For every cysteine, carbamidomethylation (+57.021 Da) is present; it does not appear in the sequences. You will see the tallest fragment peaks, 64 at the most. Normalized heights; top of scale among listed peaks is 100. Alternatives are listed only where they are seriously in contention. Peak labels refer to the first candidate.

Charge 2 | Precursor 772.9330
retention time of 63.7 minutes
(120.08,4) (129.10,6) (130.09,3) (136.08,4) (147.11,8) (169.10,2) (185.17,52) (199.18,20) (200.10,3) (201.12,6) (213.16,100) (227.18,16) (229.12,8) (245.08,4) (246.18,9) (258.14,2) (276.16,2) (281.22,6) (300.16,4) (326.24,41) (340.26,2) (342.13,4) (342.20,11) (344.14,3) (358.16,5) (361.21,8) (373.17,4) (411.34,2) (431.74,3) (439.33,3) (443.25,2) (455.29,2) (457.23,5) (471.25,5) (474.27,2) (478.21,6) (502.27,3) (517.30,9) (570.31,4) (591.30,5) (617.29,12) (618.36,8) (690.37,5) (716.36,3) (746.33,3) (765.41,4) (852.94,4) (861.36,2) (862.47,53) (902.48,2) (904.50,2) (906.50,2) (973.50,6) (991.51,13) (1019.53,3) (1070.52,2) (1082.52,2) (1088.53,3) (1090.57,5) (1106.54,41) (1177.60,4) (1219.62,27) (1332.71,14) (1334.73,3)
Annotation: [(120.08, "imm(F)"), (129.10, "y1-H2O"), (130.09, "y1-NH3"), (147.11, "y1"), (185.17, "a2"), (199.18, "internal LL-CO"), (201.12, "internal LD-CO"), (213.16, "b2"), (227.18, "internal LL"), (229.12, "internal LD"), (245.08, "internal DE"), (246.18, "y2"), (258.14, "internal TGV"), (326.24, "b3"), (340.26, "internal LLL"), (342.13, "internal DEP"), (342.20, "internal LLD"), (358.16, "internal LDE"), (361.21, "y3"), (373.17, "internal TGVD"), (411.34, "a4"), (431.74, "y8++"), (439.33, "b4"), (443.25, "y4-NH3"), (455.29, "internal LLLD"), (471.25, "internal LLDE"), (502.27, "internal PFTGV"), (517.30, "y5"), (617.29, "internal PFTGVD"), (765.41, "y7"), (862.47, "y8"), (973.50, "y9-H2O"), (991.51, "y9"), (1088.53, "y10-H2O"), (1106.54, "y10"), (1219.62, "y11"), (1332.71, "y12")]
Candidates:
1. VLLLDEPFTGVDVK [99%]
Formula: C72H117N15O22 | Mass error: +1.1 ppm | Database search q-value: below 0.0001 | From protein: Manganese/iron ABC transporter ATP-binding protein (GPY51_20590, A0A6L9JPA4) | Residues: 168-181 | Residues whose order the peaks leave open: V1-L2, F8-T9, G10-V11

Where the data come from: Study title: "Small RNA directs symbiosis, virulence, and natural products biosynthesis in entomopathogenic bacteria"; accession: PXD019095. Taxonomy: Photorhabdus laumondii. Enzyme: trypsin. The experiment used Q Exactive as its mass spectrometer.